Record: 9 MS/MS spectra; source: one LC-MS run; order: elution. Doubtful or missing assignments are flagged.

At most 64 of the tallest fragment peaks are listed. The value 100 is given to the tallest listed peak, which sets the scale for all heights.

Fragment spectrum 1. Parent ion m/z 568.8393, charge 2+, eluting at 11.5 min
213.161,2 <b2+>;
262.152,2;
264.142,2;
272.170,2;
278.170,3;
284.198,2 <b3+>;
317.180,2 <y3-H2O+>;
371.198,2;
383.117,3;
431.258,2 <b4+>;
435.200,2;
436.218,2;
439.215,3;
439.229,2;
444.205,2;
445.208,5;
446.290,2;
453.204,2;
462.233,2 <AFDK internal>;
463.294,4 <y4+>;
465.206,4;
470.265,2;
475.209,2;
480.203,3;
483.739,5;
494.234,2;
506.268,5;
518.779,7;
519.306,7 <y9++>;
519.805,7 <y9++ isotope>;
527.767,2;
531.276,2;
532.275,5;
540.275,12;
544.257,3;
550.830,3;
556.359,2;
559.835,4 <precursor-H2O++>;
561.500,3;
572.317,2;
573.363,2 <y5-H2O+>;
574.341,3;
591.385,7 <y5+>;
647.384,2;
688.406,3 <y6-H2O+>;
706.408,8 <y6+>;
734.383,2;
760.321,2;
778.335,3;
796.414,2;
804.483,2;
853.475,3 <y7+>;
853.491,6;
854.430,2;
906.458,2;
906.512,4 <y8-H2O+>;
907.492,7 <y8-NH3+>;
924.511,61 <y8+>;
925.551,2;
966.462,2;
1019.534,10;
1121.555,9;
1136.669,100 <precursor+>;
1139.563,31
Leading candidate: VIAFDKKTSK
Confidence: 0.99
PTMs: none; Cleavages seen: 6 of 9; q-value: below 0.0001; Source protein: 30S ribosomal protein S1 (rpsA, Q57FY6); Protein's organism: Brucella abortus

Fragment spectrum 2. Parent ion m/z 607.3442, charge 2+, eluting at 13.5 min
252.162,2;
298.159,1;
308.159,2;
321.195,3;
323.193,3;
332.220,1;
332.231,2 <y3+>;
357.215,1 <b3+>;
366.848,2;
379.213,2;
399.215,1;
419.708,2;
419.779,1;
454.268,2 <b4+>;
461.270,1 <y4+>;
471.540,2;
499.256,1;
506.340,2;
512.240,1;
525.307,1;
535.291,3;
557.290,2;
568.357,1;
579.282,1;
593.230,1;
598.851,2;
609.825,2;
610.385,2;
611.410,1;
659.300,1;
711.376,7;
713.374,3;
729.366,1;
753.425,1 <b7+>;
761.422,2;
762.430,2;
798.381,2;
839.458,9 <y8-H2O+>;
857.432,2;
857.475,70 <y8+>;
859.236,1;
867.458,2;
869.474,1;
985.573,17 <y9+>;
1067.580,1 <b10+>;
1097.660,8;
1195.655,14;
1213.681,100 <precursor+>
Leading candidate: DLKPLADEGKK
Confidence: 0.99
PTMs: none; Cleavages seen: 6 of 10; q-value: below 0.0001; Source protein: Alanine--tRNA ligase (alaS, Q57CU0); Protein's organism: Brucella abortus

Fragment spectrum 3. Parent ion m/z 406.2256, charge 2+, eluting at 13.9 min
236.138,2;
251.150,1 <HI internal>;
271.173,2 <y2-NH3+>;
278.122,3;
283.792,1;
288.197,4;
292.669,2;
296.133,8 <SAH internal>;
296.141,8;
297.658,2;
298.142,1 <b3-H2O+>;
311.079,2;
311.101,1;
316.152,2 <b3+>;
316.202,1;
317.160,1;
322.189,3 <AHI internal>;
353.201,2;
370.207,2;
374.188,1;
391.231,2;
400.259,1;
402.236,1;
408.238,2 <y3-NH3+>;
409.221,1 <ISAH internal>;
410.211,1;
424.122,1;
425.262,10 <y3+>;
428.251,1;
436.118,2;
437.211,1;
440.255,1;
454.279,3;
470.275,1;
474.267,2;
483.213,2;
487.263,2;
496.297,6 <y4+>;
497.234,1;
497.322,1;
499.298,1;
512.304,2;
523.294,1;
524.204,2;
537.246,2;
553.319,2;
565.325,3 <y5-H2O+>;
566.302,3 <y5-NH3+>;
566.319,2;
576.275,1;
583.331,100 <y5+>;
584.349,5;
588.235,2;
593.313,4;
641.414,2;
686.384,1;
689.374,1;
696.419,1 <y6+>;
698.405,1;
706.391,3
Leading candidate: DISAHIR
Confidence: 0.98
PTMs: none; Cleavages seen: 4 of 6; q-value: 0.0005; Source protein: D-amino acid oxidase family protein (BruAb2_0462, Q578Q0); Protein's organism: Brucella abortus

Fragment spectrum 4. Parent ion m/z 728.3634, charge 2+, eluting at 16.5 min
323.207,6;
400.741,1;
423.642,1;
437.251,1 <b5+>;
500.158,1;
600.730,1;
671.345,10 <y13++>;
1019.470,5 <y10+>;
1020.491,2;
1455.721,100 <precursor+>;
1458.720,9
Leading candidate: GGPPKPAASC[+57.0215]AMGVR
Confidence: 0.60

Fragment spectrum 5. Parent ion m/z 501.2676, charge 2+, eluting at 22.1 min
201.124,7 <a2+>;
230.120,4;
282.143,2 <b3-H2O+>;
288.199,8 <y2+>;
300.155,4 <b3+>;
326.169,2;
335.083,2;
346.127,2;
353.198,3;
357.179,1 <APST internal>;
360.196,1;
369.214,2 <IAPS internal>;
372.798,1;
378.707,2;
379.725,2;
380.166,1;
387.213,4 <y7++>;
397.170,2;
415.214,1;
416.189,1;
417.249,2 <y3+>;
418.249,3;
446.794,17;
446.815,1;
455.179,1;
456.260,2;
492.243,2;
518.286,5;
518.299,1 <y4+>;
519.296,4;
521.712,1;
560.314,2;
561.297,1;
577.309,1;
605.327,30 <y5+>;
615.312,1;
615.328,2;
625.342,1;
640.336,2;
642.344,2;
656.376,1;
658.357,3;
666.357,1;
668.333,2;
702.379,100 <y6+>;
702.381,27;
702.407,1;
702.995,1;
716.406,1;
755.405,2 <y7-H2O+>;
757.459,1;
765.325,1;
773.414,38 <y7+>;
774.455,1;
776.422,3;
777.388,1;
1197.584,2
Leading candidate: DIAPSTELR
Confidence: 0.99
PTMs: none; Cleavages seen: 6 of 8; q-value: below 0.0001; Source protein: Uroporphyrin-III C-methyltransferase (BruAb2_0745, Q577N7); Protein's organism: Brucella abortus

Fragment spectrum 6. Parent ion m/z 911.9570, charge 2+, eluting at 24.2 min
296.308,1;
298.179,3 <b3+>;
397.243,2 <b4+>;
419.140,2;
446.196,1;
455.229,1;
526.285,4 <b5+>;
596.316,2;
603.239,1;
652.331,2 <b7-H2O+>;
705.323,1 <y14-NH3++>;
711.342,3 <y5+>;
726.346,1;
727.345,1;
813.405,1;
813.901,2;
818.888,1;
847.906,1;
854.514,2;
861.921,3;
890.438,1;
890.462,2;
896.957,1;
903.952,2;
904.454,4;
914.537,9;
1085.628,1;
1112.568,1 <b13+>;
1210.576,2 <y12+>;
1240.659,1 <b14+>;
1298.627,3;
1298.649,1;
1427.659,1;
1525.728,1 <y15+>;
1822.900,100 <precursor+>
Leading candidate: TPVVESGGSGAGIKEFC[+57.0215]K
Confidence: 0.90
PTMs: carbamidomethylation on C17; Cleavages seen: 6 of 17; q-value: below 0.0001; Source protein: Phosphate ABC transporter, phosphate-binding protein (BruAb1_2113, Q57AC5); Protein's organism: Brucella abortus

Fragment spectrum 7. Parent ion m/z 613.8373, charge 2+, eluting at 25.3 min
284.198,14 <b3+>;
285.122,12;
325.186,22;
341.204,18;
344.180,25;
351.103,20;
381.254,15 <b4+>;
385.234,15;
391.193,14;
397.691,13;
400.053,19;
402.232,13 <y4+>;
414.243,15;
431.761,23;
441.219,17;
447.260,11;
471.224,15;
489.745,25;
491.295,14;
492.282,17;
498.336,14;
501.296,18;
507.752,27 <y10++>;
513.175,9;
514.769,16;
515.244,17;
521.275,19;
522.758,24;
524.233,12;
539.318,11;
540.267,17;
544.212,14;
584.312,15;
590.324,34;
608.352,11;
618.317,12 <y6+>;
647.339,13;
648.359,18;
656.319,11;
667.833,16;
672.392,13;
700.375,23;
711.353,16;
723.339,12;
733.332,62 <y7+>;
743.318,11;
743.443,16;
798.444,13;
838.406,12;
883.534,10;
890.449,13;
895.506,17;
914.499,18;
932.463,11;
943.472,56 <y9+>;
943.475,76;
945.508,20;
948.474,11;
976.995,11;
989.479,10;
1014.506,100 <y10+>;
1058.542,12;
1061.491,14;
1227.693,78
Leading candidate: VIAPIDDTPASK
Confidence: 0.99
PTMs: none; Cleavages seen: 6 of 11; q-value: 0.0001; Source protein: Carboxyl-terminal protease (BruAb1_1816, Q57B53); Protein's organism: Brucella abortus

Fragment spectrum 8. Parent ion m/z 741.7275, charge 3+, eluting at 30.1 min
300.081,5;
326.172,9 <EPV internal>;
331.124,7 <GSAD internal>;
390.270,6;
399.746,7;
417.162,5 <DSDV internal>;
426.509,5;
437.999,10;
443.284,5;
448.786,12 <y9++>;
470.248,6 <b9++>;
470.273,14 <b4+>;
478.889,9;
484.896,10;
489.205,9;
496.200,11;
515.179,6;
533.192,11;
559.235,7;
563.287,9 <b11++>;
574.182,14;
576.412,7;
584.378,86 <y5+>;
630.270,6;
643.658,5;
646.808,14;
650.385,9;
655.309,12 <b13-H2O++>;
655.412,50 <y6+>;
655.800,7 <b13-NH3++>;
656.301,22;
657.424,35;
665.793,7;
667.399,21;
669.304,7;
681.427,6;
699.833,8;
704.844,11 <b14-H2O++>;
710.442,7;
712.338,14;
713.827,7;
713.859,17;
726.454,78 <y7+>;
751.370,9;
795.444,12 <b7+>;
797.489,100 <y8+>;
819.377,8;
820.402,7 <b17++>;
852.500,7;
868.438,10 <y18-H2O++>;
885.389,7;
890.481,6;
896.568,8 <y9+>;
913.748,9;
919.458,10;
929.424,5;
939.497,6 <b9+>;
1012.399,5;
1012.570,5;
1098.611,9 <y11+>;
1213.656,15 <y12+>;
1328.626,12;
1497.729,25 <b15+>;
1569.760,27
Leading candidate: ARIEPVEGSADSDVAAAPVLQK
Confidence: 0.90
PTMs: none; Cleavages seen: 10 of 21; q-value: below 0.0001; Source protein: Conserved domain protein (BruAb1_0660, Q57E99); Protein's organism: Brucella abortus

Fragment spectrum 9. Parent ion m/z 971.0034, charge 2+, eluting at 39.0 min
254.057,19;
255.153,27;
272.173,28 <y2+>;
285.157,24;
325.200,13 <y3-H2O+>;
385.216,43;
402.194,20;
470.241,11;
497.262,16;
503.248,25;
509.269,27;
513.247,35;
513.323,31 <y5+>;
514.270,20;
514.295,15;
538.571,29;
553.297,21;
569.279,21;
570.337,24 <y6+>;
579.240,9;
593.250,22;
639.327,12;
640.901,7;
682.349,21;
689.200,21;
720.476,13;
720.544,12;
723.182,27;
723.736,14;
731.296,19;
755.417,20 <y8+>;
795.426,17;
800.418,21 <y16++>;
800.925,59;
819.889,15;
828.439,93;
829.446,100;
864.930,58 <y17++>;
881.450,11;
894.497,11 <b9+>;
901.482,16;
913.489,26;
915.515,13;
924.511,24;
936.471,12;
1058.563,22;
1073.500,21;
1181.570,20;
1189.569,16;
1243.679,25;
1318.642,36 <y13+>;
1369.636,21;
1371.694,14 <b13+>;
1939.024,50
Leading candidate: VIEPLAEAAYEGQGGLAPR
Confidence: 0.90
PTMs: none; Cleavages seen: 8 of 18; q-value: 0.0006; Source protein: Peptide peptide ABC transporter, periplasmic peptide-binding protein (BruAb2_0446, Q578R4); Protein's organism: Brucella abortus

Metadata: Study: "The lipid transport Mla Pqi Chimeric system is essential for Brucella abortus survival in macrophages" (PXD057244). Material from Brucella abortus was analysed. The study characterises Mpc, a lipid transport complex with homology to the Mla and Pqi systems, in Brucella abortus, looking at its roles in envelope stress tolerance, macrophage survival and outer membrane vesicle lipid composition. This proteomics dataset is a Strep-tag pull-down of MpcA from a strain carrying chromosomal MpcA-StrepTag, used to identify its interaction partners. Cells lysed with DDM buffer and sonicated; avidin blocking; MpcA-StrepTag affinity purification on MagStrep XT beads; FASP tryptic digestion; LC-MS/MS on a timsTOF Pro. Conditions of this sample: material: cell lysate; extract: Strep-tag affinity pull-down of MpcA (MagStrep XT beads). Cleavage enzyme: trypsin. Measurements were performed with timsTOF Pro as the instrument.